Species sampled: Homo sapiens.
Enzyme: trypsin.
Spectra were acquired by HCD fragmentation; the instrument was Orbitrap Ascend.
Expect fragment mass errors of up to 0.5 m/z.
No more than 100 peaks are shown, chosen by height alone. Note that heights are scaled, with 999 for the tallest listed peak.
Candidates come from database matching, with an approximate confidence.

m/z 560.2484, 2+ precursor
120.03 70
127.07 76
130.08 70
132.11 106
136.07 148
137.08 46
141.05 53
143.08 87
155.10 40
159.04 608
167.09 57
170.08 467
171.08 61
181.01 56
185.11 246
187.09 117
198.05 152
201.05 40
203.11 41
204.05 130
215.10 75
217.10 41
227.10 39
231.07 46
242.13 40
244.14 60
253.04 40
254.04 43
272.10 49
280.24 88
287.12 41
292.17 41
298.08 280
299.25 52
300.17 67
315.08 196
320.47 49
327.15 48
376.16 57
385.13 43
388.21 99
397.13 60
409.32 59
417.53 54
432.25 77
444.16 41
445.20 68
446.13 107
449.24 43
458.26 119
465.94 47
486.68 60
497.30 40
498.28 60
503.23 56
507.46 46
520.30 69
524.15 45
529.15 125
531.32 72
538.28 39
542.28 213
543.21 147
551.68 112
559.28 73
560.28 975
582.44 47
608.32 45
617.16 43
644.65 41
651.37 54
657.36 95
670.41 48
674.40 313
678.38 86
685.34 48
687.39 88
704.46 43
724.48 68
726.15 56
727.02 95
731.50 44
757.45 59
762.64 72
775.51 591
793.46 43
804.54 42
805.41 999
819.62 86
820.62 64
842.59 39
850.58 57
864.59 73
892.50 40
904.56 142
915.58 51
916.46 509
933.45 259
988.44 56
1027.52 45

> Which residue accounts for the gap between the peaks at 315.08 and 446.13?
The two peaks differ by 131.05; this matches methionine (M), residue mass 131.04.

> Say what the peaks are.
185.11 is y1+ +R[Label:13C(6)15N(4)]; 300.17 is y2+ +D; 674.40 is y5+ +NPY; 805.41 is y6+ +M; 933.45 is y7+ +Q; 315.08 is b2+ +WQ; 446.13 is b3+ +M; 657.36 is b5+ +NP; 167.09 is y1-H2O+; 445.20 is y3-H2O+; 458.26 is y7-H2O++; 298.08 is b2-NH3+; 287.12 is a2+; 542.28 is b4-H2O+ or y4-H2O+; 136.07 is imm(Y)

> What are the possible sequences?
WQMNPYDR[Label:13C(6)15N(4)]
Confidence: 99%